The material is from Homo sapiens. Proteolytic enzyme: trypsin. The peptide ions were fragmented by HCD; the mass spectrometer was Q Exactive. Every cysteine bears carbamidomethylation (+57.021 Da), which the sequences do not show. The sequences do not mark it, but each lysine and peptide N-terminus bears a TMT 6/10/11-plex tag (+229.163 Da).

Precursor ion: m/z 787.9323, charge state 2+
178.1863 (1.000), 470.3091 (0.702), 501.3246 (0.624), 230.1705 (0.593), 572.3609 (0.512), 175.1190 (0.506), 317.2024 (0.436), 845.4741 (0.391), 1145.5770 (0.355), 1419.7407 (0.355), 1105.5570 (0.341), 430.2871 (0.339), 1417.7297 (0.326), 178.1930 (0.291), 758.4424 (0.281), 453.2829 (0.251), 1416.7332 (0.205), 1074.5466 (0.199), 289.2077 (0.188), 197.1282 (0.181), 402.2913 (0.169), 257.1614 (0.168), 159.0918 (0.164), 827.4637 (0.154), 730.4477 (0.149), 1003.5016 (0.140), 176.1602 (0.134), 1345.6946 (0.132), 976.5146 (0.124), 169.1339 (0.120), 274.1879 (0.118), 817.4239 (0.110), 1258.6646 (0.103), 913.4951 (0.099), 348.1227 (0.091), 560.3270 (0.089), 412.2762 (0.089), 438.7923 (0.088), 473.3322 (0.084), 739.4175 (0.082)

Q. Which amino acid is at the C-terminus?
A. That is arginine (R).

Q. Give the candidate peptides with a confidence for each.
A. SLAAWSMEPVVR - firm

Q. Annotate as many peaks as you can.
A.
y1+ 175.1190
y2+ 274.1879
y4+ 470.3091
y7+ 817.4239
y8+ 1003.5016
y9+ 1074.5466
y10+ 1145.5770
y11+ 1258.6646
b1+ 317.2024
b2+ 430.2871
b3+ 501.3246
b4+ 572.3609
b5+ 758.4424
b6+ 845.4741
b7+ 976.5146
b8+ 1105.5570
y2-NH3+ 257.1614
y4-NH3+ 453.2829
b2-H2O+ 412.2762
b6-H2O+ 827.4637
a1+ 289.2077
a2+ 402.2913
a3+ 473.3322
a5+ 730.4477
int(PV-CO) 169.1339
int(PV) 197.1282
int(SME) 348.1227
imm. W 159.0918
whole tag 230.1705